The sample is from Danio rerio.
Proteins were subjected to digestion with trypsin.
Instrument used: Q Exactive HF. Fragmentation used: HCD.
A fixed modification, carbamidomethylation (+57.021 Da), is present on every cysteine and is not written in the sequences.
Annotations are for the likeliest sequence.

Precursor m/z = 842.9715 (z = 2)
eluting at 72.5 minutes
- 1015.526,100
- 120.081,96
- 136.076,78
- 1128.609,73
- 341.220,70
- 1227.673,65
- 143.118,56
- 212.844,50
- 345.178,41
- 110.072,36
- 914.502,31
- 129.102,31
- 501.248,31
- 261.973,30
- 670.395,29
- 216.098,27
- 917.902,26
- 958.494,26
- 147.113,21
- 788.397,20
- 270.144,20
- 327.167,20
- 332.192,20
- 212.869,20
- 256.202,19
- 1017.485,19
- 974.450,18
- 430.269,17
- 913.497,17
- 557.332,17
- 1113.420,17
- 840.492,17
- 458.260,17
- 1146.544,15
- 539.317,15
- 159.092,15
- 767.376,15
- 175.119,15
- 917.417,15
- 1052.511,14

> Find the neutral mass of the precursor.
It is 1683.928 Da, since (m/z − 1.00728) × 2 gives that value.

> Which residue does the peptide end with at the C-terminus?
K (lysine).

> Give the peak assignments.
129.102	y1-H2O
147.113	y1
270.144	b3-H2O
327.167	b4-H2O
341.220	y3
345.178	b4
430.269	a5
458.260	b5
501.248	y4
539.317	b6-H2O
557.332	b6
788.397	y7
958.494	y9
1015.526	y10
1128.609	y11
1227.673	y12

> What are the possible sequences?
SSLGIVIGGLSSICPPK
Probability correct: 99%

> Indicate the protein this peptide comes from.
Sodium/nucleoside cotransporter 1 isoform X1 (slc28a1, A0AC58HUD0), residues 541 to 557.

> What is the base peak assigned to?
The peak at m/z 1015.526 is the ion y10, which here means the last 10 residues (GGLSSICPPK), charge 1+.